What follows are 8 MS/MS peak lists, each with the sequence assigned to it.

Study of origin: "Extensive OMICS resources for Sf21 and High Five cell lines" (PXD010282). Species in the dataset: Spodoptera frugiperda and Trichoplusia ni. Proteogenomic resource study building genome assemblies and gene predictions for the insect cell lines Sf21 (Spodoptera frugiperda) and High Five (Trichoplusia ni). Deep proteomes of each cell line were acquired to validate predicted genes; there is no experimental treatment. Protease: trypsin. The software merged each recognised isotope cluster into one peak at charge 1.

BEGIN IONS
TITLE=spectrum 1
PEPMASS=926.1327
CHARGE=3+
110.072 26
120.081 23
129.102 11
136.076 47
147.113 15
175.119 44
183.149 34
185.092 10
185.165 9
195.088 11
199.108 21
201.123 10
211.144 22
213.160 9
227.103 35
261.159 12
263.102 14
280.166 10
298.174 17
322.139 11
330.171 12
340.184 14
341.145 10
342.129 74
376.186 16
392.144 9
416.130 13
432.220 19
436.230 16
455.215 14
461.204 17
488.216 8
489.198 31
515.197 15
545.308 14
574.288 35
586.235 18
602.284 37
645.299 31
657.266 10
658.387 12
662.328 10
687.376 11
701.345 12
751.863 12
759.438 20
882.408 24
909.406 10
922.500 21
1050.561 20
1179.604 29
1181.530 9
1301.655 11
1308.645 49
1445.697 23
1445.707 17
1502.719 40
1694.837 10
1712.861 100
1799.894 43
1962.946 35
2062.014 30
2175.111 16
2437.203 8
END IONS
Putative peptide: LPEDFLVYSPIGHEEQYTLIQER, confident, 99%
Monoisotopic mass: 2775.3756 Da
Precursor mass error: +0.3 ppm
Share of listed intensity explained: 78%
Order taken from the database: L1-P2, P10-I11, Q21-E22
Annotation: 1712.861 -> y14, 342.129 -> PED internal, 1308.645 -> y10, 136.076 -> Imm-Y, 175.119 -> y1, 1799.894 -> y15, 1502.719 -> y12, 602.284 -> b5, 1962.946 -> y16, 227.103 -> PE internal, 574.288 -> a5, 183.149 -> a2, 489.198 -> PEDF internal, 2062.014 -> y17, 1179.604 -> y9, 110.072 -> Imm-H, 120.081 -> Imm-F, 211.144 -> b2, 199.108 -> PE-CO internal, 922.500 -> y7, 759.438 -> y6, 1050.561 -> y8, 432.220 -> y3, 298.174 -> SPI internal, 1445.707 -> y11, 376.186 -> DFL internal, 2175.111 -> y18, 545.308 -> y4, 263.102 -> DF internal, 340.184 -> b3, 455.215 -> b4, 751.863 -> y12++, 658.387 -> y5, 261.159 -> FL internal, 1301.655 -> b22++, 195.088 -> GH internal, 185.092 -> SP internal, 1694.837 -> y14-H2O, 280.166 -> SPI-H2O internal, 213.160 -> LV internal, 185.165 -> LV-CO internal, 392.144 -> EDF internal, 2437.203 -> y20

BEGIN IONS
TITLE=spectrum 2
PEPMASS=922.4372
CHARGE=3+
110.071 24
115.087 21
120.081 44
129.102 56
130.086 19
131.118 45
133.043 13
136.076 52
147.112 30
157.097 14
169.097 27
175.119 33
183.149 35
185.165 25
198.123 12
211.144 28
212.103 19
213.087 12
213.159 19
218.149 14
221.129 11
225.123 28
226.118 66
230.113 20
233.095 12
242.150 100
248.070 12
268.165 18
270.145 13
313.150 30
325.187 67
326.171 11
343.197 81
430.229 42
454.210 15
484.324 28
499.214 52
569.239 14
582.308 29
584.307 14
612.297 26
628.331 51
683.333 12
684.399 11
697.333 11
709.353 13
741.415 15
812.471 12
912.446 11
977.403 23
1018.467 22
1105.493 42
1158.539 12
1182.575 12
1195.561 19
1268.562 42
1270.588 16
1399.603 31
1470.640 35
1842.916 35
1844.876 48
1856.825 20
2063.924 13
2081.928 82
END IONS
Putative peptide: LQTMPLPQSGEIAMYSGTYDC[+57.0215]FKK, confident, 99%
Monoisotopic mass: 2764.2910 Da
Precursor mass error: -0.5 ppm
Share of listed intensity explained: 63%
Order taken from the database: L1-Q2, M4-L6, P7-Q8, S9-E11, G17-Y19, C21-K23
Annotation: 242.150 -> b2, 2081.928 -> y18, 343.197 -> b3, 325.187 -> b3-H2O, 226.118 -> PQ internal, 129.102 -> y1-H2O, 499.214 -> PQSGE internal, 136.076 -> Imm-Y, 120.081 -> Imm-F, 1105.493 -> y9, 1268.562 -> y10, 183.149 -> PL-CO internal, 1470.640 -> y12, 1399.603 -> y11, 147.112 -> y1, 313.150 -> PQS internal, 582.308 -> y4, 225.123 -> b2-NH3, 211.144 -> PL internal, 612.297 -> PQSGEI internal, 1018.467 -> y8, 230.113 -> QT internal, 1856.825 -> y16, 212.103 -> QT-H2O internal, 130.086 -> y1-NH3, 133.043 -> Imm-C(cam), 2063.924 -> y18-H2O, 233.095 -> TM internal, 1182.575 -> b11, 198.123 -> PQ-CO internal, 326.171 -> b3-NH3, 697.333 -> y5

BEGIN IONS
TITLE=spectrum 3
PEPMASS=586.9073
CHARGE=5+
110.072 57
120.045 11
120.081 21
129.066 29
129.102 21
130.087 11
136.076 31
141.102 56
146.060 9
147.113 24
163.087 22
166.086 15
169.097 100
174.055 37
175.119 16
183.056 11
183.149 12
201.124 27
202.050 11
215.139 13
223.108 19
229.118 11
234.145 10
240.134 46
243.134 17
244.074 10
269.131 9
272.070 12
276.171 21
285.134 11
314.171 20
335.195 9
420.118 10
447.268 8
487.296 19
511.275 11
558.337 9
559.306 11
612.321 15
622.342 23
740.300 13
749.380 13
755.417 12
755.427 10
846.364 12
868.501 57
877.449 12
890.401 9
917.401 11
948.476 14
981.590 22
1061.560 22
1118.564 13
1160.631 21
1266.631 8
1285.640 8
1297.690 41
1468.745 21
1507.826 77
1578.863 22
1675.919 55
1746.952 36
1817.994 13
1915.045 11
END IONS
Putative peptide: LEALSC[+57.0215]GDAVPAAPAPLHVLAQHTAHQR, confident, 99%
Monoisotopic mass: 2929.4981 Da
Precursor mass error: +0.7 ppm
Share of listed intensity explained: 41%
Order taken from the database: L1-E2, L4-D8, P16-L17, A21-Q22, A25-Q27
Annotation: 1507.826 -> y13, 110.072 -> Imm-H, 1675.919 -> y15, 240.134 -> PAA internal, 1297.690 -> y11, 1746.952 -> y16, 1061.560 -> y9, 1578.863 -> y14, 1160.631 -> y10, 314.171 -> b3, 243.134 -> b2, 175.119 -> y1, 612.321 -> y5, 948.476 -> y8, 749.380 -> y6, 215.139 -> a2, 1817.994 -> y17, 846.364 -> b8, 559.306 -> y15+++, 511.275 -> y4, 1915.045 -> y18, 917.401 -> b9, 420.118 -> SC[+57.0215]GD internal

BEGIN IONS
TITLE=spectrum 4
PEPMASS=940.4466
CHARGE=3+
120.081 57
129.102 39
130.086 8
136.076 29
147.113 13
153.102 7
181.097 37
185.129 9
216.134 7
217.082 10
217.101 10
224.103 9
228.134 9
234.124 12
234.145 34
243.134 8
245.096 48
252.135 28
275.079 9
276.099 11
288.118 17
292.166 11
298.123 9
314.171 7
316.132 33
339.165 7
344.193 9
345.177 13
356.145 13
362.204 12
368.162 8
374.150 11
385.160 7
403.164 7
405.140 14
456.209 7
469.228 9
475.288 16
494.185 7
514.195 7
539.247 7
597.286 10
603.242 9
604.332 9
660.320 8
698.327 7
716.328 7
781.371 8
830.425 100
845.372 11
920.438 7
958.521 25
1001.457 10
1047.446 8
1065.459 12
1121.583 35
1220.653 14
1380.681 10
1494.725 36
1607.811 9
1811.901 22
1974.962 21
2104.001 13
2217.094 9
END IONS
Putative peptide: M[+15.9949]PASEALEYGFINC[+57.0215]VYKPEELQSK, confident, 99%
Monoisotopic mass: 2818.3194 Da
Precursor mass error: -0.5 ppm
Share of listed intensity explained: 91%
Order taken from the database: M1-P2, E5-A6, P18-E19
Annotation: 830.425 -> y7, 120.081 -> Imm-F, 245.096 -> b2, 129.102 -> y1-H2O, 181.097 -> b2-CH4SO, 1494.725 -> y12, 1121.583 -> y9, 234.145 -> y2, 316.132 -> b3, 136.076 -> Imm-Y, 252.135 -> b3-CH4SO, 958.521 -> y8, 1811.901 -> y15, 1974.962 -> y16, 288.118 -> ASE internal, 475.288 -> y4, 1220.653 -> y10, 356.145 -> PEE internal, 147.113 -> y1, 345.177 -> y3-NH3, 2104.001 -> y17, 362.204 -> y3, 1065.459 -> b10, 292.166 -> YK internal, 374.150 -> NC[+57.0215]V internal, 845.372 -> b8, 217.101 -> a2, 597.286 -> PEELQ internal, 217.082 -> SE internal, 1380.681 -> y11, 1001.457 -> b10-CH4SO, 603.242 -> b6, 604.332 -> y5, 469.228 -> PEEL internal, 2217.094 -> y18, 185.129 -> AL internal, 275.079 -> NC[+57.0215] internal, 344.193 -> y3-H2O, 228.134 -> IN internal, 1607.811 -> y13, 298.123 -> b3-H2O, 781.371 -> b8-CH4SO, 130.086 -> y1-NH3, 368.162 -> YGF internal, 243.134 -> LE internal, 1047.446 -> b10-H2O, 314.171 -> EAL internal, 216.134 -> y2-H2O, 339.165 -> b4-CH4SO, 514.195 -> b5-H2O, 716.328 -> b7, 539.247 -> b6-CH4SO, 456.209 -> PASEA internal, 403.164 -> b4

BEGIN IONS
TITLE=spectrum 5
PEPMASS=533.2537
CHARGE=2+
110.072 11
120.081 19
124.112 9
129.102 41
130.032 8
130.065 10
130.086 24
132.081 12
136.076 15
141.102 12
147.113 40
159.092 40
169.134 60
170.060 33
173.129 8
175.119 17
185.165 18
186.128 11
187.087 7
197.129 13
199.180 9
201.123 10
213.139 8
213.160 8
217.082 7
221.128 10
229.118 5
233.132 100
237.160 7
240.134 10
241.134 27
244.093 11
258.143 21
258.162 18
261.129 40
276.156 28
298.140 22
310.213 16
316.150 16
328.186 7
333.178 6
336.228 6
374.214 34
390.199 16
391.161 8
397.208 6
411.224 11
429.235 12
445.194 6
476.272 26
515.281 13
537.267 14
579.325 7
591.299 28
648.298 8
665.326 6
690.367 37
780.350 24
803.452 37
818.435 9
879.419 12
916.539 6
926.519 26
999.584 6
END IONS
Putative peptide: WVDQFGADK, confident, 99%
Monoisotopic mass: 1064.4927 Da
Precursor mass error: +0.1 ppm
Share of listed intensity explained: 27%
Order taken from the database: A7-D8
Annotation: 129.102 -> y1-H2O, 147.113 -> y1, 159.092 -> Imm-W, 130.086 -> y1-NH3, 780.350 -> y7, 120.081 -> Imm-F, 258.162 -> a2, 390.199 -> y4, 316.150 -> y3-NH3, 537.267 -> y5, 879.419 -> y8, 244.093 -> GAD internal, 648.298 -> y6-NH3, 391.161 -> DQF internal, 187.087 -> y4-NH3++, 333.178 -> y3, 665.326 -> y6

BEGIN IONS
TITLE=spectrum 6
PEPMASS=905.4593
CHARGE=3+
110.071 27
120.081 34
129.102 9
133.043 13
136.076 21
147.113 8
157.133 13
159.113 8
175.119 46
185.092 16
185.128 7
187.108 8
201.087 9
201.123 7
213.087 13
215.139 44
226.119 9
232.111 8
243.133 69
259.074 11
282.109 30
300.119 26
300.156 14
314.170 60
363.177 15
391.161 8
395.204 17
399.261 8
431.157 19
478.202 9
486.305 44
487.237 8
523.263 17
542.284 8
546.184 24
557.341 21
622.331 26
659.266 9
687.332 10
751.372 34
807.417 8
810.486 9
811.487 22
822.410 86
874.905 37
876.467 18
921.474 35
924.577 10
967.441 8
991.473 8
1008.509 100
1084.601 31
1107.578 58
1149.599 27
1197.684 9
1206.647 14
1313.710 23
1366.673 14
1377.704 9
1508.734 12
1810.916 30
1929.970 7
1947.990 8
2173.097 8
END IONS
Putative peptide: LEAIDPQHPSLFC[+57.0215]VVSVAEVQGYR, confident, 99%
Monoisotopic mass: 2713.3534 Da
Precursor mass error: +1.0 ppm
Share of listed intensity explained: 67%
Order taken from the database: L1-E2, I4-D5, P6-Q7, P9-F12, G22-Y23
Annotation: 1008.509 -> y9, 822.410 -> y7, 243.133 -> b2, 314.170 -> b3, 1107.578 -> y10, 175.119 -> y1, 215.139 -> a2, 921.474 -> y8, 751.372 -> y6, 120.081 -> Imm-F, 1810.916 -> y16, 110.071 -> Imm-H, 622.331 -> y5, 136.076 -> Imm-Y, 395.204 -> y3, 523.263 -> y4, 185.092 -> PS internal, 363.177 -> PQH internal, 1206.647 -> y11, 300.156 -> AID internal, 1366.673 -> y12, 157.133 -> AI-CO internal, 133.043 -> Imm-C(cam), 213.087 -> DP internal, 1508.734 -> b13, 201.087 -> EA internal, 226.119 -> PQ internal, 478.202 -> DPQH internal, 542.284 -> b5, 187.108 -> VS internal, 991.473 -> y9-NH3, 1947.990 -> y17, 159.113 -> VS-CO internal, 2173.097 -> y19, 201.123 -> SL internal, 185.128 -> AI internal, 1929.970 -> y17-H2O

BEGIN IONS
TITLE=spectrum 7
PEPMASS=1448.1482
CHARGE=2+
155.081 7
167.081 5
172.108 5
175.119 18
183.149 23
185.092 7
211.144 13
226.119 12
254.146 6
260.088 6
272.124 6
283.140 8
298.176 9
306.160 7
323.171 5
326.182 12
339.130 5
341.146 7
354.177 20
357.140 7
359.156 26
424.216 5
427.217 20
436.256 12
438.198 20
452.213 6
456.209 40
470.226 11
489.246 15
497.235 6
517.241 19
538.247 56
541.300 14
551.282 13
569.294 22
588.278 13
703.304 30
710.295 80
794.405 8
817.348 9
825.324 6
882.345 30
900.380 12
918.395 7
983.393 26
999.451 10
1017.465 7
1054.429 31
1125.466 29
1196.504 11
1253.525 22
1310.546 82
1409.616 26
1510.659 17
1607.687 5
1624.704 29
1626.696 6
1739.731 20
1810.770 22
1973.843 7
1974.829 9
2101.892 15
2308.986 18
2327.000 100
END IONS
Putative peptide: VGDSPIPGAGAYADNTVGGAAATGDGDTMMR, confident, 99%
Monoisotopic mass: 2894.2811 Da
Precursor mass error: +0.3 ppm
Share of listed intensity explained: 84%
Order taken from the database: V1-D3, P7-A9, G10-A11, G26-D27, T28-M29
Annotation: 2327.000 -> y25, 1310.546 -> y14, 710.295 -> y6, 538.247 -> y4, 456.209 -> b5, 1054.429 -> y10, 882.345 -> y8, 1125.466 -> y11, 1624.704 -> y17, 359.156 -> b4, 1409.616 -> y15, 983.393 -> y9, 183.149 -> PI-CO internal, 1810.770 -> y19, 569.294 -> b6, 1253.525 -> y13, 438.198 -> b5-H2O, 1739.731 -> y18, 354.177 -> PGAGA internal, 517.241 -> PGAGAY internal, 2308.986 -> y25-H2O, 175.119 -> y1, 1510.659 -> y16, 2101.892 -> y22, 541.300 -> a6, 551.282 -> b6-H2O, 211.144 -> PI internal, 226.119 -> PGA internal, 436.256 -> PIPGA internal, 1196.504 -> y12, 1974.829 -> y20 isotope, 298.176 -> SPI internal, 283.140 -> PGAG internal, 794.405 -> b9, 341.146 -> b4-H2O, 155.081 -> PG internal, 357.140 -> GDSP internal, 306.160 -> y2, 185.092 -> SP internal, 1973.843 -> y20, 272.124 -> b3, 825.324 -> y7, 260.088 -> GDS internal, 1607.687 -> y17-NH3, 167.081 -> SP-H2O internal

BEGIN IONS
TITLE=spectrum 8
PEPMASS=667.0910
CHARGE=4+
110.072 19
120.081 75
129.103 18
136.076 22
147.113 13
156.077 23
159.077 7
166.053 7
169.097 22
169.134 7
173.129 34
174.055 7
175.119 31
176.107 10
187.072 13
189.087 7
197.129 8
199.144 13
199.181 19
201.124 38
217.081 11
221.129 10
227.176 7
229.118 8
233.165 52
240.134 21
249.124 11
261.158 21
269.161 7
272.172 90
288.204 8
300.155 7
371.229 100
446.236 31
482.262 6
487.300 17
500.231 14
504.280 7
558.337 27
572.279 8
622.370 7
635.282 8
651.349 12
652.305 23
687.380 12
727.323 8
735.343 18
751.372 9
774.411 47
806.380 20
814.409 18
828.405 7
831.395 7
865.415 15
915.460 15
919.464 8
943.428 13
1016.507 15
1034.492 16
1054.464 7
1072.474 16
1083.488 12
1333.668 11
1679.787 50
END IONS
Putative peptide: LIDELNHSKPSDASGDIVSEAAQLR, fairly confident, 90%
Monoisotopic mass: 2664.3355 Da
Precursor mass error: -0.2 ppm
Share of listed intensity explained: 20%
Order taken from the database: D3-D16, I17-V18, A22-Q23
Annotation: 1679.787 -> b16, 774.411 -> y7, 175.119 -> y1, 558.337 -> y5, 199.181 -> a2, 110.072 -> Imm-H, 487.300 -> y4, 687.380 -> y6, 288.204 -> y2, 227.176 -> b2, 831.395 -> b16-H2O++